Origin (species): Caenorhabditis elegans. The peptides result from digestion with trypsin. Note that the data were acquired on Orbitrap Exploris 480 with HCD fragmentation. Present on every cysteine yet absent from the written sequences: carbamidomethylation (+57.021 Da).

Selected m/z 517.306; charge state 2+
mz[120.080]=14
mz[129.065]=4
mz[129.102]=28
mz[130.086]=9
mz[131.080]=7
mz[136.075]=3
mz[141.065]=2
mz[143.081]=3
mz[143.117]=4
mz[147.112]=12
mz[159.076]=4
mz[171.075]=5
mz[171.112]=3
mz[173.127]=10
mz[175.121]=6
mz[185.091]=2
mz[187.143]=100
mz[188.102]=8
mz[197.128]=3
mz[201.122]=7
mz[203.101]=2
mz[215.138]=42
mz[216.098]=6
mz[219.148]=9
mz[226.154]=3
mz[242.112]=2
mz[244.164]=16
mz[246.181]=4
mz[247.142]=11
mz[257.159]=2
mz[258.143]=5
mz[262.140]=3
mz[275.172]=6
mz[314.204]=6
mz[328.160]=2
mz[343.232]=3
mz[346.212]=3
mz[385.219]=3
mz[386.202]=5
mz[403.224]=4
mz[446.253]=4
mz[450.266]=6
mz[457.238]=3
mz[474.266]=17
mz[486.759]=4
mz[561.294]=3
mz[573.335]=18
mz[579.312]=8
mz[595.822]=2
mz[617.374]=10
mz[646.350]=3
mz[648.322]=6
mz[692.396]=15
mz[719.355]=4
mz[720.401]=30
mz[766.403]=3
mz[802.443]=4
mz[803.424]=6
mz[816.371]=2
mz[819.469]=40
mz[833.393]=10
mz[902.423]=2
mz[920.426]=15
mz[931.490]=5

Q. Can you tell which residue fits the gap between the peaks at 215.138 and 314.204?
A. The gap comes to 99.066. The residue that fits is valine (V), residue mass 99.068.

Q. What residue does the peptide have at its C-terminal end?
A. Lysine, K.

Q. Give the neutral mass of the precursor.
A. The expression (m/z − 1.00728) × 2 evaluates to 1032.597 Da.

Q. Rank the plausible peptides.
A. TIVFVAQQK, 0.99

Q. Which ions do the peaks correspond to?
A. 120.080 (F immonium) | 129.102 (y1-H2O) | 130.086 (y1-NH3) | 143.117 (internal VA-CO) | 147.112 (y1) | 171.112 (internal VA) | 187.143 (a2) | 197.128 (b2-H2O) | 215.138 (b2) | 219.148 (internal VF-CO) | 247.142 (internal VF) | 257.159 (y2-H2O) | 258.143 (y2-NH3) | 275.172 (y2) | 314.204 (b3) | 328.160 (internal AQQ) | 346.212 (internal VFV) | 385.219 (y3-H2O) | 386.202 (y3-NH3) | 403.224 (y3) | 457.238 (y4-NH3) | 474.266 (y4) | 573.335 (y5) | 720.401 (y6) | 802.443 (y7-NH3) | 819.469 (y7)

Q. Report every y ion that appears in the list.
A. y1, y2, y3, y4, y5, y6 and y7.

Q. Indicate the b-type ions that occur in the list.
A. b2 and b3.

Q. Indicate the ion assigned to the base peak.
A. The identity of the m/z 187.143 peak is a2: the first 2 residues (TI), charge 1+, minus CO.

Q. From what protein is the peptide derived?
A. ATP-dependent RNA helicase glh-3 (glh-3, O01836), residues 566 to 574.